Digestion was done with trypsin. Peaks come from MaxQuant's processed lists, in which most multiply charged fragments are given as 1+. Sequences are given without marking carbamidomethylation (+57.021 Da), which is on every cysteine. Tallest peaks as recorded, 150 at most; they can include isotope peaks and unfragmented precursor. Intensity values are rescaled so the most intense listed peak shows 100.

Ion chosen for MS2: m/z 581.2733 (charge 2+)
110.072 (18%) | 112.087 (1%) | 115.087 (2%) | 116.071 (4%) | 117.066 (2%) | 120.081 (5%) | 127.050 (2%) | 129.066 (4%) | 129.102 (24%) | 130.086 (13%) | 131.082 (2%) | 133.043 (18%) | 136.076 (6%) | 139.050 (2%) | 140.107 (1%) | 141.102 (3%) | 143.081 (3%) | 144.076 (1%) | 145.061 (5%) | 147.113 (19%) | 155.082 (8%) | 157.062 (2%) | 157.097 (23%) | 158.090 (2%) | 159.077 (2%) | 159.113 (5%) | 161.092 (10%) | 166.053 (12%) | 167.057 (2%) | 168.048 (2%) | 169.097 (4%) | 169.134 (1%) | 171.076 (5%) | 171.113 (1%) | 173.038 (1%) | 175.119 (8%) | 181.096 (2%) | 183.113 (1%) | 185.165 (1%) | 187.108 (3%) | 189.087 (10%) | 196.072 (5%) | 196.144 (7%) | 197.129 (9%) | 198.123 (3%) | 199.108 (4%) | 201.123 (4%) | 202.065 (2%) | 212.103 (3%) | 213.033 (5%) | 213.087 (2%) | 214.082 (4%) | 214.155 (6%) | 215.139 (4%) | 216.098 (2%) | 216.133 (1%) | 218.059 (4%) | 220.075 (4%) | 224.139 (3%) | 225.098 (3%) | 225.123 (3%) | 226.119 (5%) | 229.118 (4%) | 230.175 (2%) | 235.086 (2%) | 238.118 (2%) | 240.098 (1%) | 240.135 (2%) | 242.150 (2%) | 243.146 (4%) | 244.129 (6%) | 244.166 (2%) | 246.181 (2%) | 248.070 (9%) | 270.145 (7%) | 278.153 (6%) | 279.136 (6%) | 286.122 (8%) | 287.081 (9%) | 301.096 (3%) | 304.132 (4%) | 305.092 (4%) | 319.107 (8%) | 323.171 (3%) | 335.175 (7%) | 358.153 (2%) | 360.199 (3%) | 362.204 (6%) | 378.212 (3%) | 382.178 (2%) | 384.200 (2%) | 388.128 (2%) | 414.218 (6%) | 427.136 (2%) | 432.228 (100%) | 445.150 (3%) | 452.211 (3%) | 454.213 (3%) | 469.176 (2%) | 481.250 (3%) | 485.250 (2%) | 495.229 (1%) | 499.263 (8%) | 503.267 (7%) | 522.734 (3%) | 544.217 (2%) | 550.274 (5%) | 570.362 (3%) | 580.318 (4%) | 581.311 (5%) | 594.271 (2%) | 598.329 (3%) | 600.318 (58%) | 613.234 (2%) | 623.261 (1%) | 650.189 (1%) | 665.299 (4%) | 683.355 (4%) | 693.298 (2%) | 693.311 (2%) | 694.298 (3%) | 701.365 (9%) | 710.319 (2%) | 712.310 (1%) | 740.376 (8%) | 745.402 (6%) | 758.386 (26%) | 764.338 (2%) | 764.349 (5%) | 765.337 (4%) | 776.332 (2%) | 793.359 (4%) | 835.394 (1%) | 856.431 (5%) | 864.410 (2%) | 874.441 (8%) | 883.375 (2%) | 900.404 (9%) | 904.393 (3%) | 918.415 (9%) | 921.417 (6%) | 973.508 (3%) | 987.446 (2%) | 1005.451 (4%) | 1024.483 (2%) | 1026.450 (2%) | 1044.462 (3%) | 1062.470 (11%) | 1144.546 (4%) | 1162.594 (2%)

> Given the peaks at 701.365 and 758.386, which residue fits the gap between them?
Between the peaks lies a gap of 57.021, matching glycine (G), for which the residue mass is 57.021.

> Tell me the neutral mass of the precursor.
Computed: 1160.532 Da. Method: (m/z − 1.00728) × 2.

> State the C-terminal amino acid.
Lysine, K.

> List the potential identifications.
* VGSCGTPAPGMK, probability 0.99

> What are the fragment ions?
- internal-GS-CO, 117.066
- internal-GS-H2O, 127.050
- a2, 129.102
- y1-NH3, 130.086
- internal-GT-CO, 131.082
- imm. C(cam), 133.043
- internal-PA-CO, 141.102
- internal-GS, 145.061
- y1, 147.113
- internal-PG, 155.082
- b2, 157.097
- internal-GT, 159.077
- internal-PA, 169.097
- internal-TP-CO, 171.113
- internal-TP-H2O, 181.096
- internal-TP, 199.108
- a3, 216.133
- internal-CG, 218.059
- internal-SC-CO, 220.075
- b3-H2O, 226.119
- b3, 244.129
- internal-SC, 248.070
- internal-TPA, 270.145
- y2, 278.153
- internal-PGM, 286.122
- internal-GSC-H2O, 287.081
- internal-CGT-H2O, 301.096
- internal-GSC, 305.092
- internal-CGT, 319.107
- internal-PAPG, 323.171
- y3, 335.175
- y4-H2O, 414.218
- y4, 432.228
- internal-PAPGM, 454.213
- y5, 503.267
- y11-H2O^2, 522.734
- b6-H2O, 544.217
- y6, 600.318
- y7-H2O, 683.355
- y7, 701.365
- b8-H2O, 712.310
- y8-H2O, 740.376
- y8, 758.386
- y9-H2O, 900.404
- y9, 918.415
- y10-H2O, 987.446
- y10, 1005.451
- y11-H2O, 1044.462
- y11, 1062.470

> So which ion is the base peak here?
The annotation at m/z 432.228 is y4, which stands for the last 4 residues (PGMK), charge 1+.

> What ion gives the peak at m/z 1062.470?
m/z 1062.470 is assigned as y11, that is, the last 11 residues (GSCGTPAPGMK), charge 1+.